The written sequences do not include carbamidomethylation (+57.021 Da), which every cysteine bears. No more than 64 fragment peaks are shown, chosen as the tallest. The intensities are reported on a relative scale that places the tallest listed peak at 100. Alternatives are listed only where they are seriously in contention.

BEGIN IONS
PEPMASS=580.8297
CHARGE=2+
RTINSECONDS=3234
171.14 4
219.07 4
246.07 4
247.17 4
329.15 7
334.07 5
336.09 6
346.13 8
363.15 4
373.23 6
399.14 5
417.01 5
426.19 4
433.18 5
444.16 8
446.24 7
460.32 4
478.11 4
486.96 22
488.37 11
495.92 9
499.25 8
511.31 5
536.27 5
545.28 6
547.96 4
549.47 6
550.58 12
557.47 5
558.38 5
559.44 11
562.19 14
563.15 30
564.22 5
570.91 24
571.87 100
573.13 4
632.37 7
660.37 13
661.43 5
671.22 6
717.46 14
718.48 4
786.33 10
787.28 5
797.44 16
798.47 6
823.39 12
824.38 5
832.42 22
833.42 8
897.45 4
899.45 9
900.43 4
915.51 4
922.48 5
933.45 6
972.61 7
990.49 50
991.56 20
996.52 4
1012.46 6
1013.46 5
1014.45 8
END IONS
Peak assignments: 246.07: y2 +VK | 446.24: y4 +TV | 559.44: y5 +L | 660.37: y6 +T | 717.46: y7 +G | 832.42: y8 +N[Deamidated] | 933.45: y9 +T | 990.49: y10 +G | 495.92: y10 2+ | 545.28: y11 2+ +V | 171.14: b2 +AV | 329.15: b4 +GT | 444.16: b5 +N[Deamidated] | 1014.45: b11 | 486.96: y10-H2O 2+ | 426.19: b5-H2O | 897.45: b10-H2O | 996.52: b11-H2O | 571.87: precursor-H2O 2+ | 661.43: y6 iso1 | 718.48: y7 iso1 | 833.42: y8 iso1 | 991.56: y10 iso1
Possible peptides:
1. AVGTN[Deamidated]GTLTVVK (99%)
Formula: C50H89N13O18 | Theoretical neutral mass: 1159.6449 Da | Intensity explained: 53% | Protein: 33 kDa chaperonin (hslO, A0A7V9Z9U5) | Protein positions: 110-121 | Taxon: Thermaerobacillus caldiproteolyticus | Residues the ladder does not order: T9-V10

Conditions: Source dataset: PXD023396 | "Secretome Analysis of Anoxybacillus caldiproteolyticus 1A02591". Origin (species): Thermaerobacillus caldiproteolyticus. Digestion enzyme: trypsin. Instrument: LTQ Orbitrap Elite; fragmentation: CID. Fragment masses are of low resolution, good to about 0.5 m/z.